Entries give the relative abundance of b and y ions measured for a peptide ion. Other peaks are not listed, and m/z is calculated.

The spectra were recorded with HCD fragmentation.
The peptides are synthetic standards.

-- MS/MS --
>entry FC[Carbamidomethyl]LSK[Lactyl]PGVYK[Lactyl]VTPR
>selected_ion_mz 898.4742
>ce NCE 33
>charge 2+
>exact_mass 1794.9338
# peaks
175.12	154 (y1)
272.17	77 (y2)
373.22	77 (y3)
472.29	40 (y4)
508.22	22 (b4)
544.81	33 (y9^2+)
672.40	47 (y5)
835.47	85 (y6)
991.56	36 (y8)
1088.61	999 (y9)
1288.73	46 (y10)
1375.76	88 (y11)
1488.84	40 (y12)

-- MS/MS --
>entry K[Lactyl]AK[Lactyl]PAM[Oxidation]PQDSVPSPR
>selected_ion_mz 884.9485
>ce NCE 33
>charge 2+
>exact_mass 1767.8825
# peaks
175.12	58 (y1)
272.16	145 (b2)
272.17	35 (y2)
359.20	17 (y3)
456.26	330 (y4)
472.28	999 (b3)
491.75	56 (y9^2+)
555.32	45 (y5)
565.27	35 (y10^2+)
640.37	28 (b5)
642.36	225 (y6)
649.31	207 (y12^2+)
749.37	184 (b13^2+)
749.37	184 (y13^2+)
757.38	39 (y7)
787.40	50 (b6)
885.44	180 (y8)
982.50	864 (y9)
1129.53	78 (y10)
1200.57	61 (y11)
1297.62	806 (y12)
1497.73	40 (b13)
1497.74	40 (y13)
1568.77	16 (y14)

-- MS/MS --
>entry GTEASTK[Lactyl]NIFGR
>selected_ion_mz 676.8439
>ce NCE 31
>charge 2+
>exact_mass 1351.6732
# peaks
159.08	341 (b2)
175.12	999 (y1)
232.14	384 (y2)
359.16	228 (b4)
379.21	379 (y3)
403.73	7 (y6^2+)
487.74	39 (b9^2+)
497.77	6 (y8^2+)
547.24	267 (b6)
561.28	113 (b10^2+)
606.34	299 (y5)
648.33	23 (y11^2+)
806.45	196 (y6)
907.50	206 (y7)
994.53	556 (y8)
1065.57	344 (y9)
1121.55	35 (b10)
1194.61	128 (y10)

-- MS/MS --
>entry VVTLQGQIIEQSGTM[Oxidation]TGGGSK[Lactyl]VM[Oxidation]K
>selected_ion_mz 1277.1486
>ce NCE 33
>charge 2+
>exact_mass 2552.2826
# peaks
199.14	672 (b2)
294.15	620 (y2)
300.19	999 (b3)
393.22	235 (y3)
541.33	303 (b5)
598.36	287 (b6)
726.41	417 (b7)
737.39	170 (y6)
839.50	417 (b8)
851.43	721 (y8)
952.48	299 (y9)
1130.58	192 (b22^2+)
1200.56	203 (y11)
1257.58	267 (y12)
1344.61	508 (y13)
1472.67	213 (y14)
1601.71	240 (y15)

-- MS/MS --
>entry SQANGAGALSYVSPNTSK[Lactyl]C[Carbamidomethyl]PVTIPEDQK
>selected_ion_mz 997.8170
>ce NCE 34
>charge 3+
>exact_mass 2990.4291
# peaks
147.11	76 (y1)
216.10	144 (b2)
275.17	106 (y2)
287.14	44 (b3)
390.20	108 (y3)
458.20	46 (b5)
616.29	999 (y5)
729.38	86 (y6)
770.38	45 (b9)
830.43	177 (y7)
1026.55	211 (y9)
1132.04	54 (b22^2+)

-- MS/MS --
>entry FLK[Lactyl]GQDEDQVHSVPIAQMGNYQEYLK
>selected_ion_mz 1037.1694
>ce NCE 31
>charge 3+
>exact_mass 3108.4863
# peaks
147.11	232 (y1)
260.20	185 (y2)
261.16	211 (b2)
422.22	10 (y6^2+)
423.26	158 (y3)
461.28	999 (b3)
503.23	40 (b8^2+)
518.30	180 (b4)
567.26	84 (b9^2+)
573.27	20 (y9^2+)
616.79	19 (b10^2+)
646.36	46 (b5)
672.82	74 (y11^2+)
680.36	86 (y5)
685.32	127 (b11^2+)
728.84	29 (b12^2+)
729.36	67 (y12^2+)
761.38	41 (b6)
777.88	209 (y13^2+)
778.37	93 (b13^2+)
826.90	20 (b14^2+)
843.42	85 (y6)
883.44	31 (b15^2+)
890.43	52 (b7)
939.46	127 (y16^2+)
957.47	171 (y7)
989.00	31 (y17^2+)
1014.49	342 (y8)
1110.54	23 (y19^2+)
1133.51	28 (b9)
1145.53	280 (y9)
1175.06	53 (y20^2+)
1215.57	95 (b21^2+)
1232.58	110 (y21^2+)
1232.58	110 (b10)
1273.59	75 (y10)
1296.61	111 (y22^2+)
1325.12	471 (y23^2+)
1344.63	204 (y11)
1369.64	41 (b11)
1425.17	47 (y24^2+)
1425.66	342 (b24^2+)
1481.72	58 (y25^2+)
1482.20	10 (b25^2+)
1554.76	537 (y13)
1555.74	596 (b13)
1652.79	35 (b14)
1653.83	63 (y14)
1740.86	13 (y15)
1836.91	18 (b16)
1877.92	15 (y16)
1976.99	59 (y17)

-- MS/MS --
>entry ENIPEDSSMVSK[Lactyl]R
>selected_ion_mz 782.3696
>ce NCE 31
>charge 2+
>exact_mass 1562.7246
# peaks
175.12	68 (y1)
244.09	958 (b2)
357.18	82 (b3)
375.24	24 (y2)
390.21	3 (y6^2+)
454.23	6 (b4)
462.27	131 (y3)
491.24	3 (y8^2+)
555.76	4 (y9^2+)
561.34	70 (y4)
583.27	5 (b5)
604.28	424 (y10^2+)
660.83	33 (y11^2+)
692.38	57 (y5)
698.30	3 (b6)
779.41	74 (y6)
785.33	2 (b7)
866.44	160 (y7)
872.36	1 (b8)
981.47	179 (y8)
1102.47	4 (b10)
1110.51	92 (y9)
1207.56	999 (y10)
1320.65	23 (y11)

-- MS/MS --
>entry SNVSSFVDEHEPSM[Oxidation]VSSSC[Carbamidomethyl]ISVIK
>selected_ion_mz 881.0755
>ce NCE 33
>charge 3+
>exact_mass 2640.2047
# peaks
147.11	160 (y1)
202.08	999 (b2)
260.20	107 (y2)
301.15	210 (b3)
359.27	34 (y3)
388.18	73 (b4)
446.30	75 (y4)
613.81	81 (y11^2+)
1079.58	35 (y10)

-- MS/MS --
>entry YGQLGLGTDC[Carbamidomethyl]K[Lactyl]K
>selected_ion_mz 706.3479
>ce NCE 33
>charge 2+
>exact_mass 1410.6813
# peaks
147.11	999 (y1)
221.09	233 (b2)
347.23	230 (y2)
349.15	868 (b3)
462.23	78 (b4)
507.26	302 (y3)
519.26	63 (b5)
689.36	125 (b7)
780.36	188 (y6)
950.46	325 (y8)
1265.58	71 (b11)

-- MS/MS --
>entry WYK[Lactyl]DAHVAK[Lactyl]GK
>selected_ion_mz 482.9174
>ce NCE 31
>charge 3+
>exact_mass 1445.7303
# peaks
147.11	160 (y1)
204.13	382 (y2)
287.68	23 (y5^2+)
350.15	146 (b2)
356.21	183 (y6^2+)
391.73	577 (y7^2+)
404.25	200 (y3)
437.20	82 (b6^2+)
449.24	244 (y8^2+)
475.29	633 (y4)
522.25	70 (b8^2+)
549.30	999 (y9^2+)
574.36	548 (y5)
622.31	41 (b9^2+)
630.83	871 (y10^2+)
650.82	105 (b10^2+)
665.29	36 (b4)
711.41	144 (y6)
736.33	22 (b5)
782.45	112 (y7)
873.39	11 (b6)
897.48	270 (y8)
1097.59	21 (y9)

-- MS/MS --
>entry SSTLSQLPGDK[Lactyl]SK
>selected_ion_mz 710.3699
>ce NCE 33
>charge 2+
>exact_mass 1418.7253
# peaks
147.11	128 (y1)
175.07	22 (b2)
234.14	50 (y2)
276.12	91 (b3)
434.26	101 (y3)
476.24	25 (b5)
549.29	28 (y4)
606.31	65 (y5)
703.36	999 (y6)
816.45	133 (y7)
1031.54	125 (y9)

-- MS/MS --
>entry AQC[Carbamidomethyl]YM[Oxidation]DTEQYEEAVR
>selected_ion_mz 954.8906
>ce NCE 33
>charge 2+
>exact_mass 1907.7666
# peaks
175.12	755 (y1)
200.10	564 (b2)
274.19	172 (y2)
345.22	474 (y3)
474.27	301 (y4)
603.31	369 (y5)
766.37	610 (y6)
894.43	482 (y7)
1023.47	495 (y8)
1124.52	554 (y9)
1239.55	999 (y10)
1386.58	310 (y11)
1549.65	198 (y12)

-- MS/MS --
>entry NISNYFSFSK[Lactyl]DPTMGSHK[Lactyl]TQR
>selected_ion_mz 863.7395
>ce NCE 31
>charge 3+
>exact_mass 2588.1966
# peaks
175.12	999 (y1)
228.13	759 (b2)
303.18	25 (y2)
315.17	212 (b3)
404.23	102 (y3)
414.72	30 (y6^2+)
429.21	54 (b4)
443.23	178 (y7^2+)
508.75	160 (y8^2+)
592.27	77 (b5)
604.34	61 (y4)
607.80	123 (y10^2+)
665.31	20 (y11^2+)
688.31	102 (b11^2+)
739.34	176 (b6)
765.37	169 (y12^2+)
808.89	56 (y13^2+)
828.43	18 (y6)
882.42	113 (y14^2+)
885.45	415 (y7)
925.94	263 (y15^2+)
999.47	154 (y16^2+)
1016.49	74 (y8)
1081.00	112 (y17^2+)
1117.54	256 (y9)
1181.54	507 (y19^2+)
1214.59	661 (y10)
1238.08	34 (y20^2+)
1329.62	200 (y11)
1616.77	62 (y13)
1763.84	70 (y14)

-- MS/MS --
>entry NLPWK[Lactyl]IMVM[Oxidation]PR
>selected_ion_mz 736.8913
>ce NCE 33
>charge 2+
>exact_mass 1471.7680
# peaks
175.12	256 (y1)
228.13	224 (b2)
272.17	240 (y2)
325.19	142 (b3)
419.21	187 (y3)
518.28	182 (y4)
574.80	154 (y8^2+)
623.33	757 (y9^2+)
649.32	690 (y5)
762.40	999 (y6)
962.52	872 (y7)
1148.60	247 (y8)
1245.65	597 (y9)